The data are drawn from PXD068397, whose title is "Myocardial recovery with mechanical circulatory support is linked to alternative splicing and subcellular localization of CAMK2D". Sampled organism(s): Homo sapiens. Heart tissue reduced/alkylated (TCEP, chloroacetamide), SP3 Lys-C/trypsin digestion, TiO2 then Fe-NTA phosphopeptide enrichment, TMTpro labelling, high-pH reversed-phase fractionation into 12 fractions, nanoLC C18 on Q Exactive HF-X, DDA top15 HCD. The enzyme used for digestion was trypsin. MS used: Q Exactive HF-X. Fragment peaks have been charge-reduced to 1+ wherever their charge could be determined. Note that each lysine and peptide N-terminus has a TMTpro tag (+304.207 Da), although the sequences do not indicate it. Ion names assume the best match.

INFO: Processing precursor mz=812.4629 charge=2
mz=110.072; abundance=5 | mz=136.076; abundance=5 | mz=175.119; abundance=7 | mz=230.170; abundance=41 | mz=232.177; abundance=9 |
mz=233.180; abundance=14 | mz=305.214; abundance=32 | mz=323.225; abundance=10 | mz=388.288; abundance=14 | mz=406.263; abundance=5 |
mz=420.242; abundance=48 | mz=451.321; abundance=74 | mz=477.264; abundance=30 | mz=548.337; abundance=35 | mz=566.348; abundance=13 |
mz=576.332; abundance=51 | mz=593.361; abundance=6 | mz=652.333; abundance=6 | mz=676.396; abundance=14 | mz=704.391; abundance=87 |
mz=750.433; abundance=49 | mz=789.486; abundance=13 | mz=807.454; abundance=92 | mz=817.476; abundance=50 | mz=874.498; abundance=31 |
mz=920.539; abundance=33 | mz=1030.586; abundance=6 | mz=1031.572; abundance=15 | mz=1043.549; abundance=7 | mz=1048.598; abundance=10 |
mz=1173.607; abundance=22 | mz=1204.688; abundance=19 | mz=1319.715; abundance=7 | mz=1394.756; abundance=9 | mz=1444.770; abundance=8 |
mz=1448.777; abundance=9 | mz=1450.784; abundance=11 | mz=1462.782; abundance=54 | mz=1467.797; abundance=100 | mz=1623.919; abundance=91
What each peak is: y1 at 451.32, y2 at 566.35, y4 at 750.43, y5 at 807.45, y6 at 920.54, y7 at 1048.60, y9 at 1204.69, b1 at 420.24, b2 at 477.26, b3 at 576.33, b4 at 704.39, b5 at 817.48, b6 at 874.50, b9 at 1173.61, y7-18 at 1030.59, y7-17 at 1031.57, a3 at 548.34, a4 at 676.40, a5 at 789.49, precursor at 1623.92, tag ion at 305.21
Possible identities:
1) DGVQLGPSDK (0.99)
Modified residues: only the fixed ones; Error: -0.8 ppm; Matched intensity: 71%; Bond coverage: 8 of 9; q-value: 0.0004; Protein's organism: Homo sapiens; Neutral mass: 1622.911 Da; Stretches of unproven order: P7-S8